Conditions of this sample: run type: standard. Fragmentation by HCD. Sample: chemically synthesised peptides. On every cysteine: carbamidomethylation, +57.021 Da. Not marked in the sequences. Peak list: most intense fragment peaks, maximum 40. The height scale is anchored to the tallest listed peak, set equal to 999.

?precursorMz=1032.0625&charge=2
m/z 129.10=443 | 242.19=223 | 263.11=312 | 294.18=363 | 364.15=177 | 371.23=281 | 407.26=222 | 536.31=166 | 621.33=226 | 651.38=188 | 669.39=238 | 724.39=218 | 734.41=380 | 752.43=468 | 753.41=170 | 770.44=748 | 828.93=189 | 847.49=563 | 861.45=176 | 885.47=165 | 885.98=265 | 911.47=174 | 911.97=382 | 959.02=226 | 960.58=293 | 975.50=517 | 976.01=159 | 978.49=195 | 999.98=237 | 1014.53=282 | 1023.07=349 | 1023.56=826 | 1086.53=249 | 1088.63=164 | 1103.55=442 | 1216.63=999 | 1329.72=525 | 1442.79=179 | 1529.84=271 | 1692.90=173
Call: LKEYSLILQNHTSEIFK (confidence 99%)
Modified residues: none
Error: +0.3 ppm
Intensity explained: 72%
Bond coverage: 14 of 16
Order not shown by the fragments: L1-K2, T12-S13
Peak assignments: 294.18 (y2 +FK), 407.26 (y3 +I), 536.31 (y4 +E), 724.39 (y6 +TS), 861.45 (y7 +H), 975.50 (y8 +N), 1103.55 (y9 +Q), 1216.63 (y10 +L), 1329.72 (y11 +I), 1442.79 (y12 +L), 1529.84 (y13 +S), 1692.90 (y14 +Y), 911.47 (y15^2+ +E), 242.19 (b2 +LK), 371.23 (b3 +E), 621.33 (b5 +YS), 734.41 (b6 +L), 847.49 (b7 +I), 960.58 (b8 +L), 1088.63 (b9 +Q), 828.93 (b14^2+), 885.47 (b15^2+ +I), 959.02 (b16^2+ +F), 129.10 (y1-18), 1086.53 (y9-17), 1023.07 (precursor-18^2+), 1023.56 (precursor-17^2+), 885.98 (b15^2+ iso1)